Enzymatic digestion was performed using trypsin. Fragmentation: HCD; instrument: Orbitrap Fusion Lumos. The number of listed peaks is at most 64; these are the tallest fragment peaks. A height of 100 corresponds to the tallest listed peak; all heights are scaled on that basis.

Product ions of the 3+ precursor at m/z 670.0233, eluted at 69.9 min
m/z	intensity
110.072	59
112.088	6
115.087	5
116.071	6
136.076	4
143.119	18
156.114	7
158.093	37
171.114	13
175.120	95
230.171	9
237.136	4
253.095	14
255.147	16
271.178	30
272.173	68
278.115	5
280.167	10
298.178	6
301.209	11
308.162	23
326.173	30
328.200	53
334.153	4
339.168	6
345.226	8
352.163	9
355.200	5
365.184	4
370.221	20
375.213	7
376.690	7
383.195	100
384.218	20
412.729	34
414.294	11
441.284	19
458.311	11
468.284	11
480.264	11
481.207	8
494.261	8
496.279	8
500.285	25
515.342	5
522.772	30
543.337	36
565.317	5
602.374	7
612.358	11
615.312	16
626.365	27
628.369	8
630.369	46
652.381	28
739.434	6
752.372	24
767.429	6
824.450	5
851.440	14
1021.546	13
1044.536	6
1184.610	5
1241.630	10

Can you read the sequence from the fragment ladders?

The precursor is at m/z 670.0233, its charge is 3+, and its neutral mass is 2007.048 Da.

Here is the y series, read from the C-terminus and starting from water plus a proton (19.018):
y1 175.120: +156.102 = R
y2 272.173: +97.053 = P
y4 500.285: +228.112 = possibly D + L/I, or E + V, or M + P
y5 615.312: +115.027 = D
y6 752.372: +137.060 = H
y7 851.440: +99.068 = V
y9 1021.546: +170.106 = possibly A + V, or G + L/I
y10 1184.610: +163.064 = Y
y11 1241.630: +57.020 = G
Delta (MH+ - last y): 766.43 = a gap (residues unknown)

The b-ion series, read from the N-terminus, with a start of 1.007 (one proton):
b1 301.209: +300.202 = A with the terminal +229.16
b2 414.294: +113.085 = L/I
b3 543.337: +129.043 = E
b4 630.369: +87.032 = S
b5 767.429: +137.060 = H
b6 824.450: +57.021 = G
b8 1044.536: +220.086 = possibly G + Y

The complement of y 1021.546 lies 57.02 from b 1044.536: G
The complement of y 851.440 lies 113.09 from b 1044.536: L/I

What the steps support is [TMT6plex]-ALESHGYGLVHD{228.112}PR; they leave the rest open. I and L are not distinguished.

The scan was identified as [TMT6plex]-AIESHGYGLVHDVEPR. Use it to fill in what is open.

VE weighs 228.111, for the gap of 228.112.
Whole peptide: calculated 2007.038 Da, measured 2007.048.

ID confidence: 99%
Ions assigned:
y1: 175.12
y2: 272.17
y4: 500.29
y5: 615.31
y5^2: 308.16
y6: 752.37
y6^2: 376.69
y7: 851.44
y9: 1021.55
y10: 1184.61
y11: 1241.63
b1: 301.21
b2: 414.29
b3: 543.34
b4: 630.37
b5: 767.43
b5^2: 384.22
b6: 824.45
b6^2: 412.73
b7^2: 494.26
b8: 1044.54
b8^2: 522.77
y1-17: 158.09
y2-17: 255.15
b4-18: 612.36
b5-18^2: 375.21
a3: 515.34
a4: 602.37
a5: 739.43
GL-28 internal: 143.12
GL internal: 171.11
VH internal: 237.14
HD internal: 253.10
GYG internal: 278.12
VEP internal: 326.17
VHD internal: 352.16
HDVE internal: 481.21
imm H: 110.07
imm R-17: 112.09
imm Y: 136.08
whole tag: 230.17